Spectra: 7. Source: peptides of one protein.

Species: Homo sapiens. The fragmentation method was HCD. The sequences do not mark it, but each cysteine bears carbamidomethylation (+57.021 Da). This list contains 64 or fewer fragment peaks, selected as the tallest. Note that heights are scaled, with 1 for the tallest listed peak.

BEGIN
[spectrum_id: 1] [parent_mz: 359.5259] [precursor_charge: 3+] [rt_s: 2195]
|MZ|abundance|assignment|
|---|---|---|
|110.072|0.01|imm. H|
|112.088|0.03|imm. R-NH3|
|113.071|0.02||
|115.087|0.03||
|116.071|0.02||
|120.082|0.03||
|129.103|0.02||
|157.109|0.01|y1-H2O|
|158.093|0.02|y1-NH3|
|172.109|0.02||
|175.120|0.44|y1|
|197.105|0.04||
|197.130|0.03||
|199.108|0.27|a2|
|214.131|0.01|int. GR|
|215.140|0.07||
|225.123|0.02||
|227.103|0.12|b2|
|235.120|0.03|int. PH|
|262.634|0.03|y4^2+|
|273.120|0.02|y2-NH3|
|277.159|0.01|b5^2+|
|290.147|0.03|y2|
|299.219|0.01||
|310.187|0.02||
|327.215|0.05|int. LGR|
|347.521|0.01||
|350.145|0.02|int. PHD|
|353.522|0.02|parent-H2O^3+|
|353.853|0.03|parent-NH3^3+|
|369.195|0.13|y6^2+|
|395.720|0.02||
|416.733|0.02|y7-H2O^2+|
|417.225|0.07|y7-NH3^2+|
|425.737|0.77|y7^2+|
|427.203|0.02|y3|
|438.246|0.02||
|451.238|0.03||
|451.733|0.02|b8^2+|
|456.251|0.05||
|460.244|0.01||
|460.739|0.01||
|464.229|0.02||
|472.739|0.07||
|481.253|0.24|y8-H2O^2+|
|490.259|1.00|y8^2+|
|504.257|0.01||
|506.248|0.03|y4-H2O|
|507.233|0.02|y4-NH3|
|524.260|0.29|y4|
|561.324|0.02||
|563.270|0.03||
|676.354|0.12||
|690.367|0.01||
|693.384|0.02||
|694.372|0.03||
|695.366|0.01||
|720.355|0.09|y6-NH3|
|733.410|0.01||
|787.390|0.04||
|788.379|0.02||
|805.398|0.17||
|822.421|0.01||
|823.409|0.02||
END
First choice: PELGRPHDR - almost certain

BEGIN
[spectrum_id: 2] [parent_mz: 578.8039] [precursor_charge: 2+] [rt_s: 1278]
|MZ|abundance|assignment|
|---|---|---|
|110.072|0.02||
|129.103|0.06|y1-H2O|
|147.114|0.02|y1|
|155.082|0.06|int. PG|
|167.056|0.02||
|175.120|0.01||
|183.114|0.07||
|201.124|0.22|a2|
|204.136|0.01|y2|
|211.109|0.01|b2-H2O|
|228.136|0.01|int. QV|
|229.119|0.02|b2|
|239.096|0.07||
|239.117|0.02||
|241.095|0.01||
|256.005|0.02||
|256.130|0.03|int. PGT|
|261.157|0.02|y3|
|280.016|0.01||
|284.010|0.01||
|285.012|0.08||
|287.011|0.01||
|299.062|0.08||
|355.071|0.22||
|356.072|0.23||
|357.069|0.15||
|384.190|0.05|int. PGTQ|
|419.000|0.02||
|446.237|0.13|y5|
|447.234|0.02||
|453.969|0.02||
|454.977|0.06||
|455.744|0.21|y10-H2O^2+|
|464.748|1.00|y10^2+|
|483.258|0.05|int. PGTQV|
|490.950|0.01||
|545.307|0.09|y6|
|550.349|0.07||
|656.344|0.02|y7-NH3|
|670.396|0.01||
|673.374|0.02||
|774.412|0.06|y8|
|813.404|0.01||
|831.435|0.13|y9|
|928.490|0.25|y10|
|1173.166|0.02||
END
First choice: EVPGTQVGQGGK - almost certain

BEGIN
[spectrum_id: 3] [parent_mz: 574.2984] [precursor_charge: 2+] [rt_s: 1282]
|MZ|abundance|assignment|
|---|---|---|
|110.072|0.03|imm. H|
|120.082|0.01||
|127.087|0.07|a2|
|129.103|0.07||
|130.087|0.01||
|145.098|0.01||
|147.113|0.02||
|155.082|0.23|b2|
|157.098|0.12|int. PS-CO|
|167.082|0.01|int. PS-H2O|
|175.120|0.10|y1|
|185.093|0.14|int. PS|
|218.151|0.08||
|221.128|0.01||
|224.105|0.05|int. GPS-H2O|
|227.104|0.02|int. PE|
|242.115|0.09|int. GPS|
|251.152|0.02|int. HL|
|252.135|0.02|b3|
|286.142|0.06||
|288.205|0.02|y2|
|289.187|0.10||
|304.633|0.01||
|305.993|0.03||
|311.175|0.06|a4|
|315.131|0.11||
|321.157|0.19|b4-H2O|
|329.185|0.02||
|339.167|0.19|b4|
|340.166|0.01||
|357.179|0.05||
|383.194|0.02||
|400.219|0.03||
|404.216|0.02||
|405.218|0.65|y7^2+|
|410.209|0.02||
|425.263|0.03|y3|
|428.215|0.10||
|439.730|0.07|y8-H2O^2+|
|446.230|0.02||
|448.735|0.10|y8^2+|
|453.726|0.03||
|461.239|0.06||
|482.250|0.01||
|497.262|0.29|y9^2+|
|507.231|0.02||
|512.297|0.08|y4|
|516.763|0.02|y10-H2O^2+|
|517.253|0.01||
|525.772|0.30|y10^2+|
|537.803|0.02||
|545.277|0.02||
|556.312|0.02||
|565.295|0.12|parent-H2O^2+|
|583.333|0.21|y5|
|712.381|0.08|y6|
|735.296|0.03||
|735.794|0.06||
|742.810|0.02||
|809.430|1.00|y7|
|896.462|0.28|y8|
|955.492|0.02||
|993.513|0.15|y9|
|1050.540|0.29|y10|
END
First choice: PGPSPEASHLR - almost certain

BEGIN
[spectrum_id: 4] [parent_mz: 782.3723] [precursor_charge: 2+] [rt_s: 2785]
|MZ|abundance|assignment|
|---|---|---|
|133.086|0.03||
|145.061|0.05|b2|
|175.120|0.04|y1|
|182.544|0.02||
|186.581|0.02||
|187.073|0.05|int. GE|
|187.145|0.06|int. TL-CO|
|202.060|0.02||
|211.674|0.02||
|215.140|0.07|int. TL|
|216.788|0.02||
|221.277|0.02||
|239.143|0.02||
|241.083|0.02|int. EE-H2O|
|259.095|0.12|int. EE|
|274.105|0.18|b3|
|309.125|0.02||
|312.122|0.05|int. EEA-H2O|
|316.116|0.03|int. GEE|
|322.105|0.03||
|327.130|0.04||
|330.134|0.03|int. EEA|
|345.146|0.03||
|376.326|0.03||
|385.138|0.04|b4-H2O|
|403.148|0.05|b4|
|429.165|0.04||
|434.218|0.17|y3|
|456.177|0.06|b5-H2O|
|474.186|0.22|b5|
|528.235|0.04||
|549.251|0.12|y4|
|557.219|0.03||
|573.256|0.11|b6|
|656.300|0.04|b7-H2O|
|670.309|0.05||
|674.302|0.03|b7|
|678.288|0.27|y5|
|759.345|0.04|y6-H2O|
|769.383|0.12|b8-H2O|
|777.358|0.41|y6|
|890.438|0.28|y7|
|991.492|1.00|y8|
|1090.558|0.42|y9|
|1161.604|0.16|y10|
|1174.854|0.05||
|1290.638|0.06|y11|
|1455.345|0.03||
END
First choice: SGEEAVTLVEDMQR - almost certain

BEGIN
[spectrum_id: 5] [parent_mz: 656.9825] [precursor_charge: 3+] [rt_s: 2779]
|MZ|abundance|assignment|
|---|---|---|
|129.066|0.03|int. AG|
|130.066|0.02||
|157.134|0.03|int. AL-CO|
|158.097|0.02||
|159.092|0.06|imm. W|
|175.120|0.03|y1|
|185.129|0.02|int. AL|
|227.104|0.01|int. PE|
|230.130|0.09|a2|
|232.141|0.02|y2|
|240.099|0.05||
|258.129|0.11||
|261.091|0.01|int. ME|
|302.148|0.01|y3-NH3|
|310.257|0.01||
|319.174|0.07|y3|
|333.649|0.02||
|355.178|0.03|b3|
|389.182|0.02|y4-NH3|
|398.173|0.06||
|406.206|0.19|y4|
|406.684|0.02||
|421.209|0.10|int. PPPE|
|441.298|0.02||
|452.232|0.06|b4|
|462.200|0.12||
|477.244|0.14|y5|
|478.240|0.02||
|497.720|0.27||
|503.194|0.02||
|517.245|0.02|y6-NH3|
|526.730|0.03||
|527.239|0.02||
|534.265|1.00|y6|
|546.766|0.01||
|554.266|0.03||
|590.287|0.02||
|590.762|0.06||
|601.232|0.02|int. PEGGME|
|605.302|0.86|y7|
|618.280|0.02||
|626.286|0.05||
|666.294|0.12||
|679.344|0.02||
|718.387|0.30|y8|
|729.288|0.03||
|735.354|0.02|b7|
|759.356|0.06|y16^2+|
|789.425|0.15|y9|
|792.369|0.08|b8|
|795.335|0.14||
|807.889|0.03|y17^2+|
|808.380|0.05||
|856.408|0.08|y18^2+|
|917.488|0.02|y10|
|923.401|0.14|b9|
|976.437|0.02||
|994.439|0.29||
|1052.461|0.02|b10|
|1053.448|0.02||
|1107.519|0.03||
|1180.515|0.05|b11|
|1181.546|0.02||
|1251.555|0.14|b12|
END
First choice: WAPPPEGGMEQALAGASSGR - almost certain

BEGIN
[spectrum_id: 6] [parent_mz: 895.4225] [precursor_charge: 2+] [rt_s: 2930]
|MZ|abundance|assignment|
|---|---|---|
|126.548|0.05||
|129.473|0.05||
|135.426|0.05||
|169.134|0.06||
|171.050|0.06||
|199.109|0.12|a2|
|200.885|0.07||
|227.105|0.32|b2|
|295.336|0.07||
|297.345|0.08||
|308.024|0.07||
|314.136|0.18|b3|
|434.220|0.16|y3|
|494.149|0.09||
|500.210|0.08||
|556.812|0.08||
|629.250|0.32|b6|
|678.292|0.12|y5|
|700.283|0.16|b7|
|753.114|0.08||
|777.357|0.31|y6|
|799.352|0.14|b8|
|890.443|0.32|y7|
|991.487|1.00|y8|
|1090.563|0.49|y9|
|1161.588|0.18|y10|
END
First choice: PESGEEAVTLVEDMQR - almost certain

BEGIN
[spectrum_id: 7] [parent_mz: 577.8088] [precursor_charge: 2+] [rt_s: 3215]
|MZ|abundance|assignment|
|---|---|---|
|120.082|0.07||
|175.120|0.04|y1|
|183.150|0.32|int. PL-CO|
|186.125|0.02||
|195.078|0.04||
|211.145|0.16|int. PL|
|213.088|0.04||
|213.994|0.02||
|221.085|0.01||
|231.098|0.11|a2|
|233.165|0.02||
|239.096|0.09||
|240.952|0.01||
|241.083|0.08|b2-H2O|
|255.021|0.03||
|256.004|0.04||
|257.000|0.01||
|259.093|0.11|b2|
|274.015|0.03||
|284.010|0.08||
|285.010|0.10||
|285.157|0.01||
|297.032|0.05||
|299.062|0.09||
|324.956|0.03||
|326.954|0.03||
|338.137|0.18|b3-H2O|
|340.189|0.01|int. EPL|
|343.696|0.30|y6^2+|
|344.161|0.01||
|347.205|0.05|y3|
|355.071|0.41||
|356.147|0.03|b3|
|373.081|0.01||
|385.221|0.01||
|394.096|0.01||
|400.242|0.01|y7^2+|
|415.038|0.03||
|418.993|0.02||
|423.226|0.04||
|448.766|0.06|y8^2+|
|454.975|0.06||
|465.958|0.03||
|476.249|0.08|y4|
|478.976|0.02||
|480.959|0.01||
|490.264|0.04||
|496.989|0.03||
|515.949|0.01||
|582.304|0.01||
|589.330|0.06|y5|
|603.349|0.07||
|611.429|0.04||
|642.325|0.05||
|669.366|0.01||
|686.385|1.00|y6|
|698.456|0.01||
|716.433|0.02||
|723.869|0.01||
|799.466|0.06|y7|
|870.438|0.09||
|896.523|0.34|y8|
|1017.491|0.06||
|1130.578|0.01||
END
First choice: EEPLPLETAR - almost certain

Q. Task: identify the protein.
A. Zinc finger protein 263 (ZNF263, O14978).

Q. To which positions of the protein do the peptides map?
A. PGPSPEASHLR (33-43), PESGEEAVTLVEDMQR (106-121), SGEEAVTLVEDMQR (108-121), EEPLPLETAR (142-151), EVPGTQVGQGGK (264-275), PELGRPHDR (332-340), WAPPPEGGMEQALAGASSGR (345-364).

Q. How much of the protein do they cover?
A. Covered: 78 of 683 residues = 11%.